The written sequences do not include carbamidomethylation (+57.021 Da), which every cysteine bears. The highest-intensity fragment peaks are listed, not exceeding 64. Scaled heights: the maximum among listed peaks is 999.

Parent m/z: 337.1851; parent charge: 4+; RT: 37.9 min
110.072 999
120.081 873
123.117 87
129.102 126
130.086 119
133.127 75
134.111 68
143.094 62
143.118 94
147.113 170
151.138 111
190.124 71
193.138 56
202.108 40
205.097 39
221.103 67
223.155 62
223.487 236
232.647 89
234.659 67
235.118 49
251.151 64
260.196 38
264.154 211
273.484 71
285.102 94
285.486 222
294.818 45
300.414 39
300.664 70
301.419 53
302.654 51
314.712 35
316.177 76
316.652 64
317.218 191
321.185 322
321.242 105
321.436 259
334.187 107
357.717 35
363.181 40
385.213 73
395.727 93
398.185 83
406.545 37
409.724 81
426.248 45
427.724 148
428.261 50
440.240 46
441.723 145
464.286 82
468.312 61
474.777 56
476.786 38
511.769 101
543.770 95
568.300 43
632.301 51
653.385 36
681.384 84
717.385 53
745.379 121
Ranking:
- HM[Oxidation]LPHLHFGLK: 0.99
Theoretical neutral mass: 1344.7125 Da
Precursor error: -0.9 ppm
Intensity explained: 63%
Cleavages seen: 9 of 10
Source protein: Lysine--tRNA ligase (KARS1, Q15046)
Fragment assignments: immonium H 110.07, immonium F 120.08, precursor-64^4 321.19, precursor-64^4 13C 321.44, y3 317.22, y1 147.11, b7^2 441.72, y1-18 129.10, b6 745.38, y1-17 130.09, b3-64 334.19, b9^2 543.77, b2 285.10, y4^2 232.65, b6-64 681.38, b3 398.19, y4 464.29, b2-64 221.10, internal-HL 251.15, b5^2 316.65, internal-HL-28 223.16, y8^2 474.78, a6 717.39, b5 632.30, internal-PH 235.12, b7^3 294.82, y7^2 426.25, b5-64 568.30, internal-FG 205.10, y2 260.20, y6^2 357.72

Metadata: Source species: Homo sapiens. Fragmentation method: HCD.